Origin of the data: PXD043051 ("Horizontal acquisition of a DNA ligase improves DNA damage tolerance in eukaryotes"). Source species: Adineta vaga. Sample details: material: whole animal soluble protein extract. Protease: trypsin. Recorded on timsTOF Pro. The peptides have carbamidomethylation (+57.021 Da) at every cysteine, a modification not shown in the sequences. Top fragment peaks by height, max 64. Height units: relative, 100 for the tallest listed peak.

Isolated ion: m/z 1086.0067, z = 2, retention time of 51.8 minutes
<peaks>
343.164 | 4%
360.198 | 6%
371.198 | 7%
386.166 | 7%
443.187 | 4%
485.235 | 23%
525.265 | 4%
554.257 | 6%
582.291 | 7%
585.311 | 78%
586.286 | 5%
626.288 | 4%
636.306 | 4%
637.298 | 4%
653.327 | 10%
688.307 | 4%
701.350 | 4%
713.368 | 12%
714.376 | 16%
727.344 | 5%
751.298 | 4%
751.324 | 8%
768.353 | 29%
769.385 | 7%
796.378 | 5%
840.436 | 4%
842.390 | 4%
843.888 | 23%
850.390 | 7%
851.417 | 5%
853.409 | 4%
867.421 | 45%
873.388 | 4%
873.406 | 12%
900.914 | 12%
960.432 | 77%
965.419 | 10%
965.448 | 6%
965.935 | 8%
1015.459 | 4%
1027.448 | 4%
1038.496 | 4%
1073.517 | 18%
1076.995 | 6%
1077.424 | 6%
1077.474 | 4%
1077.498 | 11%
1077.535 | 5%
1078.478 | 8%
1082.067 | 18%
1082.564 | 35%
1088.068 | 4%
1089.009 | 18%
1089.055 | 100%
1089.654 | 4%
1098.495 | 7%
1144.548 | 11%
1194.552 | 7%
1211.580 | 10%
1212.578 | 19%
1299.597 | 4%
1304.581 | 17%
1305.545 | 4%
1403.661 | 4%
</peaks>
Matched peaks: 360.20 y3 | 585.31 y5 | 713.37 y6 | 873.41 y7 | 960.43 y8 | 1073.52 y9 | 1144.55 y10 | 1304.58 y11 | 1403.66 y12 | 843.89 y15++ | 900.91 y16++ | 965.42 y17++ | 371.20 b4 | 485.24 b5 | 582.29 b6 | 653.33 b7 | 768.35 b8 | 867.42 b9 | 1027.45 b10 | 1098.50 b11 | 1211.58 b12 | 636.31 b7-NH3 | 751.32 b8-NH3 | 850.39 b9-NH3 | 1194.55 b12-NH3 | 1077.00 p-H2O++ | 1077.50 p-NH3++ | 343.16 int(VEN)
Proposed peptide: AAVENPADVCAISCQPQGQR
Match probability: 99%
Mods: only the fixed ones | Formula: C87H143N29O32S2 | Calculated monoisotopic mass: 2169.9895 Da | Mass error: +4.3 ppm | Intensity explained: 57% | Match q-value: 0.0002 | Observed mass: 2169.999 Da | Termini: one end was not made by the enzyme | Order not shown by the fragments: A1-V3, P16-Q17, G18-R20